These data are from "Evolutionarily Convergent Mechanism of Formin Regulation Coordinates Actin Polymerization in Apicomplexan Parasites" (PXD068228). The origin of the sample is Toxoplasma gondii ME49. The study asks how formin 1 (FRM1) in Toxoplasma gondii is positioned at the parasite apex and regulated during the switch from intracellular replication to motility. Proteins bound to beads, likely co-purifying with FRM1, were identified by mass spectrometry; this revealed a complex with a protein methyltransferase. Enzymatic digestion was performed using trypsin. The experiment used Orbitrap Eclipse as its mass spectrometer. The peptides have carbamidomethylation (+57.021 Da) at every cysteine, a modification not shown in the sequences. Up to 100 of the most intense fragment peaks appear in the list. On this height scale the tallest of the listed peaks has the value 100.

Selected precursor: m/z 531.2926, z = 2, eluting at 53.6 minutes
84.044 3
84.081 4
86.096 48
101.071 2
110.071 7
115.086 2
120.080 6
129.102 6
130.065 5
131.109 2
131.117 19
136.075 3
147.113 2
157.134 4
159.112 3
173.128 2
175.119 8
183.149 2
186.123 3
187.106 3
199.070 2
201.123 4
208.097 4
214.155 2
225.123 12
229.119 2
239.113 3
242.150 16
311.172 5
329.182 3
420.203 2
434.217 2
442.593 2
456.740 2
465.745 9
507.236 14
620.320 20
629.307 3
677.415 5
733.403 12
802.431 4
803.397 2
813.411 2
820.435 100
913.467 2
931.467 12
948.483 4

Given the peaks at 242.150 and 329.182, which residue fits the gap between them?
For a gap of 87.032, the match is serine (S), with residue mass 87.032.

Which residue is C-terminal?
It is arginine (R).

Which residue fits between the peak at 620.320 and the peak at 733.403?
Between the peaks lies a gap of 113.083, matching leucine or isoleucine (L/I), for which the residue mass is 113.084.

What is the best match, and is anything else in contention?
1. LQSILSNMR: confident

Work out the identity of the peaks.
y1 +R = 175.12; y3 +NM = 420.20; y4 +S = 507.24; y5 +L = 620.32; y6 +I = 733.40; y7 +S = 820.44; b2 +LQ = 242.15; b3 +S = 329.18; y7-H2O = 802.43; y8-NH3 = 931.47; y8-H2O^2 = 465.75; b2-NH3 = 225.12; b3-H2O = 311.17; a2 = 214.16; int SI-CO = 173.13; int SI = 201.12; imm Q-NH3 = 84.04; imm L/I = 86.10; imm Q = 101.07